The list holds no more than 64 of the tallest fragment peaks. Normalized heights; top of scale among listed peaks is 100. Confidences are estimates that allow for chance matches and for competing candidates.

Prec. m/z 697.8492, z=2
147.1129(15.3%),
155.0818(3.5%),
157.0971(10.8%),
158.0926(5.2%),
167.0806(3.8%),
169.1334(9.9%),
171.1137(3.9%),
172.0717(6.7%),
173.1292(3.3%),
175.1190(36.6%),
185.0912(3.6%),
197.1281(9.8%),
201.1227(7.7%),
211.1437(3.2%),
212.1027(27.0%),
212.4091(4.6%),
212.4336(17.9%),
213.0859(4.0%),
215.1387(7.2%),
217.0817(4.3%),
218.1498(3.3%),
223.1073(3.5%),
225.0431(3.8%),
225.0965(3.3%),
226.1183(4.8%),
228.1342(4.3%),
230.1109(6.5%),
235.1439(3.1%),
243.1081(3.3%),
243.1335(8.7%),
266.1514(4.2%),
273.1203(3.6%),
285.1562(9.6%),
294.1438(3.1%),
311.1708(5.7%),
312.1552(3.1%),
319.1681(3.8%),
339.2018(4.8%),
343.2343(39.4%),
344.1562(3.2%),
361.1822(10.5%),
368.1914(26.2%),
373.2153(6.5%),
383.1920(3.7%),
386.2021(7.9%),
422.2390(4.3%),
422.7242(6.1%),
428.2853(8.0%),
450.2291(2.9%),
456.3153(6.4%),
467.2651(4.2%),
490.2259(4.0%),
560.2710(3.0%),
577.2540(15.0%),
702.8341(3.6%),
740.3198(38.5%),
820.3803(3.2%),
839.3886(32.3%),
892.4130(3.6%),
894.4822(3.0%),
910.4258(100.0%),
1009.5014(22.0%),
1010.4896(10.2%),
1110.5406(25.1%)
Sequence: GVQTVAVYSEADR
Chance of being right: 0.99
Mass error: +0.1 ppm
Explained intensity: 58%
Cleavages seen: 10 of 12
Source protein: Methylcrotonoyl-CoA carboxylase subunit alpha, mitochondrial (MCCC1, Q96RQ3)
Neutral mass: 1393.684 Da
Peptide ends: one end was not made by the enzyme
Residues whose order the peaks leave open: G1-V2, A11-D12
Peak annotations: 157.10 -> b(2)+, 158.09 -> y(1)-NH3+, 171.11 -> int(VA), 173.13 -> int(TV-CO), 175.12 -> y(1)+, 201.12 -> int(TV), 217.08 -> int(SE), 228.13 -> int(VQ), 273.12 -> y(2)-NH3+, 285.16 -> b(3)+, 344.16 -> y(3)-NH3+, 361.18 -> y(3)+, 368.19 -> b(4)-H2O+, 386.20 -> b(4)+, 467.27 -> b(5)-H2O+, 490.23 -> y(4)+, 577.25 -> y(5)+, 740.32 -> y(6)+, 839.39 -> y(7)+, 892.41 -> y(8)-H2O+, 910.43 -> y(8)+, 1009.50 -> y(9)+, 1110.54 -> y(10)+

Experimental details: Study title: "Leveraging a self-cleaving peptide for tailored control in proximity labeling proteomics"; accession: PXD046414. The material is from Homo sapiens. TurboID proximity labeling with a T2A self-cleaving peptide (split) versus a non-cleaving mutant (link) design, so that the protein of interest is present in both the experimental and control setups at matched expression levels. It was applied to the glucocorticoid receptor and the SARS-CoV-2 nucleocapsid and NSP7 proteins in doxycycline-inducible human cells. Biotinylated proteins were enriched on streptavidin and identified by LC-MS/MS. The sample: material: cells; extract: streptavidin pull-down of biotinylated proteins. Proteolytic enzyme: trypsin. Spectra from Q Exactive HF. Multiply charged fragments may be listed at their singly charged m/z, since the data were charge-deconvoluted.